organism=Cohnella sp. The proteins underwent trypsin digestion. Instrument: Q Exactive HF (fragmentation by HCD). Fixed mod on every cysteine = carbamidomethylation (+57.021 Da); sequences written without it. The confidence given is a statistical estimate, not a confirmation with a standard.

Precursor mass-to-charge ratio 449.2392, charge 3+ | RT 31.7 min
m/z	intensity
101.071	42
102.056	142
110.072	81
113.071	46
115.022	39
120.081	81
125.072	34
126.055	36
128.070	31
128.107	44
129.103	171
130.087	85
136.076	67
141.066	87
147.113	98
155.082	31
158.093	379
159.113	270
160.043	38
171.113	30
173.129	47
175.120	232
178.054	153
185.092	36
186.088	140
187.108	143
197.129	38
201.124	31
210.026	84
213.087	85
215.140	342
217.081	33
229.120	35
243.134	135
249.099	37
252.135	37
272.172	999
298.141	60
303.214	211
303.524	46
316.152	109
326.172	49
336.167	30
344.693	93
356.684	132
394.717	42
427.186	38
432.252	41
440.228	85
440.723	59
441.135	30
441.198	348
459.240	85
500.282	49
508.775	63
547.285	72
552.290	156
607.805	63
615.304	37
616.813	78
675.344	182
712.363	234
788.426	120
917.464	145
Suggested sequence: IESVEIQEDKR
Chance of being right: 99%
Other contenders: -
Modifications: none | Elemental formula: C56H96N16O22 | Theoretical neutral mass: 1344.6885 Da | Error: +5.4 ppm | Share of listed intensity explained: 37% | Bond coverage: 9 of 10 | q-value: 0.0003 | Protein: DNA-directed RNA polymerase subunit alpha (rpoA, A0ABT6TAV5) | Order taken from the database: E8-D9
Assigned peaks: 101.071 -> immonium Q | 102.056 -> immonium E | 158.093 -> y1-NH3 | 175.120 -> y1 | 215.140 -> a2 | 243.134 -> b2 | 298.141 -> ESV-H2O internal | 303.214 -> y2 | 316.152 -> ESV internal | 394.717 -> y6++ | 459.240 -> y7++ | 508.775 -> y8++ | 547.285 -> y4 | 552.290 -> y9++ | 607.805 -> y10-H2O++ | 616.813 -> y10++ | 675.344 -> y5 | 788.426 -> y6 | 917.464 -> y7